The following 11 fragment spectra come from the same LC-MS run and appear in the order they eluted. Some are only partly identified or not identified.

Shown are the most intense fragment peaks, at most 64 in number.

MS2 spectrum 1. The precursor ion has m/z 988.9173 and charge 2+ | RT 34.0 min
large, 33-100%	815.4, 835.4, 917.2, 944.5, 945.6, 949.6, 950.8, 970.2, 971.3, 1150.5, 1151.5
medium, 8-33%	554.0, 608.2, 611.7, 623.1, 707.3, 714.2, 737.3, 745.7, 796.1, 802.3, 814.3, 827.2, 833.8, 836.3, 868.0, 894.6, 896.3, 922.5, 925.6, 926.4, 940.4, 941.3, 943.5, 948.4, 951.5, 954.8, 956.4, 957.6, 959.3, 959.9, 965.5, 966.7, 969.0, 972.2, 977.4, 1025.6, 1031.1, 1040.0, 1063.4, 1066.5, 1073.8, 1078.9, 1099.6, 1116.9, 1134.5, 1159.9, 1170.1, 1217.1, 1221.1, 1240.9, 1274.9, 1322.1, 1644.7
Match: C(pyrocam)HSGEC(cam)ISLDKVC(cam)DSAR (confidence 0.85)
Error: +0.7 ppm
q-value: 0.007
Protein: Low-density lipoprotein receptor (Ldlr, P35951)
Location: 285-301
Taxon: Mus musculus
Matched peaks: 554.0 b5 | 608.2 y5 | 707.3 y6 | 714.2 b6 | 827.2 b7 | 835.4 y7 | 836.3 y7 13C | 896.3 b8-H2O | 950.8 y8 | 1063.4 y9 | 1150.5 y10 | 1151.5 y10 13C | 1644.7 b14

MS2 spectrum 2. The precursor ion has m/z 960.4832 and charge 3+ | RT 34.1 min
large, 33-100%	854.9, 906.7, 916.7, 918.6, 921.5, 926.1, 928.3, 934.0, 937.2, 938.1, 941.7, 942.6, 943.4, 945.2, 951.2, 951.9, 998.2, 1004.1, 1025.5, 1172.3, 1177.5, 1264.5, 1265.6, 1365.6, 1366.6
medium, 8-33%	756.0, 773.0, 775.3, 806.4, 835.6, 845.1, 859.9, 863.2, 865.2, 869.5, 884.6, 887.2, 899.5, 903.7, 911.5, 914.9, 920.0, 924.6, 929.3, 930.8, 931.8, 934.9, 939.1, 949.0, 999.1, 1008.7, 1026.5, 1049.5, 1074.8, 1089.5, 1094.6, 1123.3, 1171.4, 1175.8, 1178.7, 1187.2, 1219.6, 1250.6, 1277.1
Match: unassigned

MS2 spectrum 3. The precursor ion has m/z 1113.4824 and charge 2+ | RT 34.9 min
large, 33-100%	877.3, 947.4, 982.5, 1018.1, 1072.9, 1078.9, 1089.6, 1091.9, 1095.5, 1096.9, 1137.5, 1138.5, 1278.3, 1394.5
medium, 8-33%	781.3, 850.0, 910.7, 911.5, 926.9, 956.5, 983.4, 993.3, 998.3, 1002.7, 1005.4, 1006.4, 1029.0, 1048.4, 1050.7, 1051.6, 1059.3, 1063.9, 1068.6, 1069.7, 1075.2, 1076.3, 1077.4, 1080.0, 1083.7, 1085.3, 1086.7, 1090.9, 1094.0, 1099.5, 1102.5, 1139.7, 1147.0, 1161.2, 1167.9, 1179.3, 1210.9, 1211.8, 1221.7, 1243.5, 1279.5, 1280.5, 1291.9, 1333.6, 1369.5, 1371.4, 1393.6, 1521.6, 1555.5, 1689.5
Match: TC(cam)SGPSNKDC(cam)IQC(cam)EVGWAR as its M+1 isotope (confidence 0.90)
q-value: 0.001
Protein: Protein disulfide isomerase Creld2 (Creld2, Q9CYA0)
Location: 203-221
Taxon: Mus musculus
Matched peaks: 877.3 y7 | 947.4 b9 | 982.5 y17++ | 1005.4 y8 | 1006.4 y8 13C | 1393.6 y11 | 1521.6 y12

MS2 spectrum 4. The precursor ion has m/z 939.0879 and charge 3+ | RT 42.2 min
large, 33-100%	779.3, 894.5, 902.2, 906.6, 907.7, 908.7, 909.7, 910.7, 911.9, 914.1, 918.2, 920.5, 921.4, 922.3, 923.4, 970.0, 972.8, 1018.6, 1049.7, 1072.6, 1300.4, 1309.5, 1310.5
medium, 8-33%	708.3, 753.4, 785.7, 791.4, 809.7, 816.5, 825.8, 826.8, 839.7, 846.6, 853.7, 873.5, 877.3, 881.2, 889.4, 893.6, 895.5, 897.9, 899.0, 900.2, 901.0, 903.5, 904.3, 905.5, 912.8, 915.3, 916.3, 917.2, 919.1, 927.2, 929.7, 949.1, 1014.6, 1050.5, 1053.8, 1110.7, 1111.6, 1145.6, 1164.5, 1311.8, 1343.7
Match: KSPEC(cam)DKETSIC(cam)TDLDGVALC(cam)QC(cam)K as its M+1 isotope (confidence 0.85)
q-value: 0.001
Protein: Protein HEG homolog 1 (Heg1, E9Q7X6)
Location: 1136-1159
Taxon: Mus musculus
Matched peaks: 708.3 y5 | 779.3 y6 | 826.8 y14++ or b14++ | 921.4 y16++ | 1018.6 b18++ | 1049.7 y18++ | 1053.8 b19++ | 1110.7 b20++ | 1300.4 y22++ | 1343.7 y23++

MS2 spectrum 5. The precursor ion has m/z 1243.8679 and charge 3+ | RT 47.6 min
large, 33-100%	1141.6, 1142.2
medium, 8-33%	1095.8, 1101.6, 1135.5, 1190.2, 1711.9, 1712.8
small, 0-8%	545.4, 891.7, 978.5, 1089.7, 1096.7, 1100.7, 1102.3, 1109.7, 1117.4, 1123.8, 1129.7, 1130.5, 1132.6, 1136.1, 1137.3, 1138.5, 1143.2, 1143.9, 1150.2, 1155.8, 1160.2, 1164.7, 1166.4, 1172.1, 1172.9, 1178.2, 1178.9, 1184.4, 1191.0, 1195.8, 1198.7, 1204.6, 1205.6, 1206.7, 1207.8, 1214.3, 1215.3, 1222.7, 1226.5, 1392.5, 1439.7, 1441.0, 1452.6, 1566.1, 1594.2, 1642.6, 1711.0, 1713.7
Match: NPVTKSEC(cam)C(cam)C(cam)DGGRGWGPHC(cam)EIC(cam)PFEGTVAYK as its M+1 isotope (confidence 0.55)
Matched peaks: 1123.8 y19-H2O++

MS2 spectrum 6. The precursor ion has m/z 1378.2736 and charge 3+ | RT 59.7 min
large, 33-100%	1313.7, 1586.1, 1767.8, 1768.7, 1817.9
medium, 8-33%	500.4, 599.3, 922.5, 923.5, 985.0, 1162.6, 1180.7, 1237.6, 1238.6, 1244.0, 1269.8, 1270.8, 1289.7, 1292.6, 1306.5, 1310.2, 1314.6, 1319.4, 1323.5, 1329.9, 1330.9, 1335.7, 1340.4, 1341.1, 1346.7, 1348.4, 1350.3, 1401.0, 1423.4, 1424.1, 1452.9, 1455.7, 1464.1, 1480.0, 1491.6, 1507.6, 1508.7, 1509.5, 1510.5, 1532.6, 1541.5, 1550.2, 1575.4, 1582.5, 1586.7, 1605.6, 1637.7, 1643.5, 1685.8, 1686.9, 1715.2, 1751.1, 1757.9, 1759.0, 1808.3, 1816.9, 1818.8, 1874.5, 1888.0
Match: AEGQSC(cam)ESNPNLGYPC(cam)N(deam)HVMLSC(cam)C(cam)EGEEPLIVPEVR (confidence 0.65)
Matched peaks: 500.4 y4 | 599.3 y5 | 922.5 y8 | 1162.6 y10-H2O | 1180.7 y10 or b21++ | 1237.6 y11 | 1238.6 y11 13C | 1313.7 y22++ | 1424.1 y24++ | 1507.6 b14 | 1508.7 b14 13C | 1532.6 b27-H2O++ | 1541.5 b27++ | 1586.1 y27++ | 1586.7 b15-H2O | 1686.9 y14 | 1751.1 y30++ | 1767.8 b31++ | 1808.3 b32-H2O++ | 1874.5 y32++

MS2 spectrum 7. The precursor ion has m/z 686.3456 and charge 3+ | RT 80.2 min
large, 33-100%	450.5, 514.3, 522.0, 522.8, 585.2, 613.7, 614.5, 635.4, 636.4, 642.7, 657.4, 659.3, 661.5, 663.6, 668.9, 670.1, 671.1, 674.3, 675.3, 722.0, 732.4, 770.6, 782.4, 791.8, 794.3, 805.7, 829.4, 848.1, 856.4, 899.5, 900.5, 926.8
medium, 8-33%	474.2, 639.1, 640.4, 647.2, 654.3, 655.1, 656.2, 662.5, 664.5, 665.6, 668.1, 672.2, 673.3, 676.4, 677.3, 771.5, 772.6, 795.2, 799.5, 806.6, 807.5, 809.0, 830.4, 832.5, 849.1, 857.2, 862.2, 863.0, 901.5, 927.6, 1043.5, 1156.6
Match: unknown

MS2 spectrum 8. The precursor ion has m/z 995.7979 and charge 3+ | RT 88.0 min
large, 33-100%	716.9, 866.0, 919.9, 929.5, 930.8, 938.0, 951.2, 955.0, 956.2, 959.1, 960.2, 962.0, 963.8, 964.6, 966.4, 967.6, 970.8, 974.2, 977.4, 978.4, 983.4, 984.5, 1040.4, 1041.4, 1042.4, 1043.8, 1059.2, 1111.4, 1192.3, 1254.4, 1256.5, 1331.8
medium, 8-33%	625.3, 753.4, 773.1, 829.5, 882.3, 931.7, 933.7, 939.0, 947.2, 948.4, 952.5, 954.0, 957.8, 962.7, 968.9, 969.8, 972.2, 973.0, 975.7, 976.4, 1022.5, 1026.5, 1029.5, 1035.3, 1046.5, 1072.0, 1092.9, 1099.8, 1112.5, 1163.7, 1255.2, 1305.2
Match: QVEVDAQQC(cam)MLEILDTAGTEQFTAMR as its M+1 isotope (confidence 0.65); alternatively QVEVDAQQ(deam)C(cam)MLEILDTAGTEQFTAMR (confidence 0.10); alternatively QVEVDAQ(deam)QC(cam)MLEILDTAGTEQFTAMR (confidence 0.10)
Protein: Ras-related protein Rap-1b (Rap1b, Q99JI6)
Location: 43-68
Taxon: Mus musculus
Matched peaks (first sequence): 625.3 y5 | 753.4 y6 | 773.1 b13++ | 829.5 b14++ | 882.3 y7 | 983.4 y8 | 1022.5 y9-H2O | 1040.4 y9 | 1111.4 y10 | 1254.4 b22++

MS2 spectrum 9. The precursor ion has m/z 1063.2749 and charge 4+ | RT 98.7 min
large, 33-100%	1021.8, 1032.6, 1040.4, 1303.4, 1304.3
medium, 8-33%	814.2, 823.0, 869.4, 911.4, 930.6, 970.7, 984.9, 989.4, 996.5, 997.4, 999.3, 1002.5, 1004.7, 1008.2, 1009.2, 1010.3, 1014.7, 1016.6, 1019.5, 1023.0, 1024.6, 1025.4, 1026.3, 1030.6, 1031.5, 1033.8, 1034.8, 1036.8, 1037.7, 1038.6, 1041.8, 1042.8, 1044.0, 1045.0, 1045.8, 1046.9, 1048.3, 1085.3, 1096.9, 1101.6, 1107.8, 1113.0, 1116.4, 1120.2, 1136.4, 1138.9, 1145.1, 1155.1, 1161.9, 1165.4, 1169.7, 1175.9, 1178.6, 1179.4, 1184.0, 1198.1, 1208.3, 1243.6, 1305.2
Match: no confident match

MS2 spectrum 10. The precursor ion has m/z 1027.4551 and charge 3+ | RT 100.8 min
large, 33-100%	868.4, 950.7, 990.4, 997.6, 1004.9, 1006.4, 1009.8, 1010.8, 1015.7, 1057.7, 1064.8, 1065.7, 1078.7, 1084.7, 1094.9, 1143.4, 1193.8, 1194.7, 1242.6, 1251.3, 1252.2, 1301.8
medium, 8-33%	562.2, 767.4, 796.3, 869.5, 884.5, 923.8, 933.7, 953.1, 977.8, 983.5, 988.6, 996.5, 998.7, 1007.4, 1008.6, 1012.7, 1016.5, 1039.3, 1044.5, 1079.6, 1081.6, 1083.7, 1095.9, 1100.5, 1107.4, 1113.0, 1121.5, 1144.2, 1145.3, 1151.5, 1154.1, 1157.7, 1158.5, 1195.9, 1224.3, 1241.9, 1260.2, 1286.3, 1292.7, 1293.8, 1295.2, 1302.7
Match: C(pyrocam)FSTTDTEC(cam)DLTDEIVKDVTWAYEAK (confidence 0.35)
Matched peaks: 562.2 b5-H2O | 767.4 y6 | 796.3 b7 | 868.4 y7 | 869.5 y7 13C | 884.5 y15++ | 1057.7 b18++ | 1078.7 y18++ | 1107.4 b19++ | 1143.4 y19++ | 1157.7 b20++ | 1193.8 y20++ | 1251.3 y21++ | 1286.3 b22++ | 1292.7 y11-NH3 or y22-H2O++ | 1301.8 y22++

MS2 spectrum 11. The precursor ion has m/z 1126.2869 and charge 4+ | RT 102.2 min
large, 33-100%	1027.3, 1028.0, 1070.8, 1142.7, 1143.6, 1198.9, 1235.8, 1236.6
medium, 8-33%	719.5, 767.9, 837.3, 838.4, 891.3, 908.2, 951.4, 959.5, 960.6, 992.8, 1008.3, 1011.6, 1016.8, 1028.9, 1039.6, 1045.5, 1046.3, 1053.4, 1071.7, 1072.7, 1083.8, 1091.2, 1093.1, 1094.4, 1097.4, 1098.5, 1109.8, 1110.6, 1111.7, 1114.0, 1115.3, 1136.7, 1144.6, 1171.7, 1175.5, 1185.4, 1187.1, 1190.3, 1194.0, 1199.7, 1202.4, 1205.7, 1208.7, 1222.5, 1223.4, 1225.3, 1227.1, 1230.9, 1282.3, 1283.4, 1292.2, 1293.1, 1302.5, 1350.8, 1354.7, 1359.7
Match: NSIDDEYAPAVFQLNQLLWGSSPSGFMQWRPVAFSEEER as its M+1 isotope (confidence 0.35)
Matched peaks: 837.3 b7 | 838.4 b7 13C | 891.3 b8-NH3 | 908.2 b8 | 1027.3 y17++ | 1070.8 y18++ | 1109.8 b19++ or y28+++ | 1114.0 y19++ | 1142.7 y20++ or y29+++ | 1175.5 b11 | 1198.9 y31+++ | 1225.3 b22++ | 1235.8 y21++ | 1292.2 y22++

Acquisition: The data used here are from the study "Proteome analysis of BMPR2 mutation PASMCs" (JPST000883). Biological source: Mus musculus. The sample: material: pulmonary artery smooth muscle cells; treatment: hypoxia. The protease here was trypsin. Which instrument? Orbitrap Fusion ETD. Fragment masses are of low resolution, good to about 0.5 m/z.